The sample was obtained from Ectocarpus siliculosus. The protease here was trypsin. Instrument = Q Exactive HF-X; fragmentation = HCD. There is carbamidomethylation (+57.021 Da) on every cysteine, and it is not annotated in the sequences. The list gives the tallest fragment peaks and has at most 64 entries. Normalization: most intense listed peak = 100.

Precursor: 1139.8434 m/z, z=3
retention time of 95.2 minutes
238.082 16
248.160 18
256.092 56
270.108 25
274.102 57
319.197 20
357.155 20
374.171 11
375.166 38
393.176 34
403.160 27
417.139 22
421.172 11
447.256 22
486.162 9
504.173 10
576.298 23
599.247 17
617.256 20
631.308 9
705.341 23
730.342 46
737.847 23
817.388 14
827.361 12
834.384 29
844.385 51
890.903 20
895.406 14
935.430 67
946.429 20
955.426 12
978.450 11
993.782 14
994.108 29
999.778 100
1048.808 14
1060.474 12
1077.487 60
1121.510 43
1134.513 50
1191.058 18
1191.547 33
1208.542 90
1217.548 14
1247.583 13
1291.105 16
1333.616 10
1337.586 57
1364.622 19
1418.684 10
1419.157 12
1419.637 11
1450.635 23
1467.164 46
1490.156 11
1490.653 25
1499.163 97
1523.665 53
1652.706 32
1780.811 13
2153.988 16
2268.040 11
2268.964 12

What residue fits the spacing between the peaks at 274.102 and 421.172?
A gap of 147.070 fits phenylalanine (F), residue mass 147.068.

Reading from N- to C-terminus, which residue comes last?
It is lysine (K).

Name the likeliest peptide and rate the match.
  EGSFPGDM(ox)SLINPFEKEWESWTEEEQATK: very strong

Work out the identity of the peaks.
1499.163: y25(2+)
1208.542: y10
935.430: y8
1077.487: y17(2+)
274.102: b3
1337.586: y11
256.092: b3-H2O
1523.665: y12
1134.513: y18(2+)
1121.510: y9
375.166: internal SWT
393.176: a4
1652.706: y13
834.384: y7
403.160: b4-H2O
1490.653: b14-H2O
270.108: internal PGD
1450.635: y24(2+)
576.298: y5
705.341: y6
447.256: y4
890.903: y14(2+)
617.256: internal PGDM(ox)SL
357.155: internal SWT-H2O
319.197: y3
946.429: y15-H2O(2+)
1364.622: y22(2+)
248.160: y2
1191.058: y19(2+)
1291.105: y21(2+)
817.388: internal PFEKEW
1048.808: y26(3+)
1780.811: y14
1247.583: y20(2+)
955.426: y15(2+)
374.171: internal PFE
1490.156: y25-H2O(2+)
421.172: b4
504.173: internal PGDM(ox)S
631.308: internal PFEKE